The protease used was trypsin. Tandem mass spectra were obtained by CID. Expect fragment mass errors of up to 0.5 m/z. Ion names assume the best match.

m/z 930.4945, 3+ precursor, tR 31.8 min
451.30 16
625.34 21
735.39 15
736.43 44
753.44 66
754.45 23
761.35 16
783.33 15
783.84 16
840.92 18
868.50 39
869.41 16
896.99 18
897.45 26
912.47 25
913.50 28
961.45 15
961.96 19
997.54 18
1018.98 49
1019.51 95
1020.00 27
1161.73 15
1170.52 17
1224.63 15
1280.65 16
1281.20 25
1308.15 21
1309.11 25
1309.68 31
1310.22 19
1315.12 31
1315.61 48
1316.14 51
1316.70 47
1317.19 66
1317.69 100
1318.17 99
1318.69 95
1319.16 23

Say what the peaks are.
451.30 = y1 | 625.34 = y3 | 753.44 = y4 | 868.50 = y5 | 997.54 = y6 | 1224.63 = y8 | 761.35 = b4 | 783.84 = b8^2 | 840.92 = b9^2 | 897.45 = b10^2 | 961.96 = b11^2 | 1019.51 = b12^2 | 735.39 = y4-H2O | 754.45 = y4 isotope | 869.41 = y5 isotope

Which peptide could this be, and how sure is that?
[TMTpro]-QQAEENEK[TMTpro]NLEDQSSK[TMTpro] - high, 99%

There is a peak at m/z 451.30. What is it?
For m/z 451.30, the assignment is y1: the last residue (K), charge 1+.

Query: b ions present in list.
b4, b8, b9, b10, b11 and b12.

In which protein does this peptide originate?
Raftlin (RFTN1, Q14699), residues 472 to 487.